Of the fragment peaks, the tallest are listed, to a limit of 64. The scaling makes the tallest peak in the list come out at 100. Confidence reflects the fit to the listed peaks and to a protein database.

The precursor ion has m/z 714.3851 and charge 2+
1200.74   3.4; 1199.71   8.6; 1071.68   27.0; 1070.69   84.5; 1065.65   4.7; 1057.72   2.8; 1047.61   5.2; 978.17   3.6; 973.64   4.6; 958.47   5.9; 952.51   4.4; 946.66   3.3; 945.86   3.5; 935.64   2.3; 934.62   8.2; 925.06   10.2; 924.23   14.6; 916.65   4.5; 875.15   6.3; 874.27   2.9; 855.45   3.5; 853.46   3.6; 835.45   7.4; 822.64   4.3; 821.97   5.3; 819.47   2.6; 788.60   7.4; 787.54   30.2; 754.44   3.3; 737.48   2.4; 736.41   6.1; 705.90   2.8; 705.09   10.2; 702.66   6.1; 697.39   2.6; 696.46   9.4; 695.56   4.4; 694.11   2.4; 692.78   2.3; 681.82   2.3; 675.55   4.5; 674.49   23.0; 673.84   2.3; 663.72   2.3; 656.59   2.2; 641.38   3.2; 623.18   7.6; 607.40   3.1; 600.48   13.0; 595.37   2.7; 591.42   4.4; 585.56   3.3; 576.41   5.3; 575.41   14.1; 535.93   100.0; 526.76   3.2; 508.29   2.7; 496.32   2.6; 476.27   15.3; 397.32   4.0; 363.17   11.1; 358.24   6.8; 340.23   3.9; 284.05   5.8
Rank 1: EVEPGEIVVITDK
Confidence: firm
Molecular formula: C63H106N14O23
Intensity explained: 73%
Bond coverage: 9 of 12
Precursor neutral mass: 1426.756 Da
Residues whose order the peaks leave open: E1-V2, T11-K13
Fragment annotation: 535.93 -> y10++ | 1070.69 -> y10 | 787.54 -> y7 | 1071.68 -> y10 isotope | 674.49 -> y6 | 476.27 -> y4 | 575.41 -> y5 | 600.48 -> y11++ | 363.17 -> y3 | 1199.71 -> y11 | 934.62 -> b9-H2O | 788.60 -> y7 isotope | 835.45 -> b8-H2O | 358.24 -> b3 | 736.41 -> b7-H2O | 576.41 -> y5 isotope | 1047.61 -> b10-H2O | 1065.65 -> b10 | 973.64 -> y9 | 916.65 -> y8 | 675.55 -> y6 isotope | 952.51 -> b9 | 340.23 -> b3-H2O | 853.46 -> b8 | 1200.74 -> y11 isotope | 754.44 -> b7 | 641.38 -> b6 | 737.48 -> b7-H2O isotope | 935.64 -> b9-H2O isotope

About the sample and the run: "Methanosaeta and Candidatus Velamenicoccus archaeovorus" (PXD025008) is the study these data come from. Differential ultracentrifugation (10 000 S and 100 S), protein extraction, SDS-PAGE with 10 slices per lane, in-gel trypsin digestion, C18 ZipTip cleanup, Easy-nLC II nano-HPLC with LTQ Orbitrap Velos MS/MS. Sample conditions: run type: fraction series; organism: Methanosaeta and Candidatus Velamenicoccus archaeovorus (enrichment culture); material: cells; medium: methanogenic medium with limonene as carbon source; extract: 10 000 S pellet (10kS cells); fraction: gel slice 02. The proteins underwent trypsin digestion. Spectra were acquired by CID fragmentation; the instrument was LTQ Orbitrap Velos. Fragment tolerance: 0.5 m/z.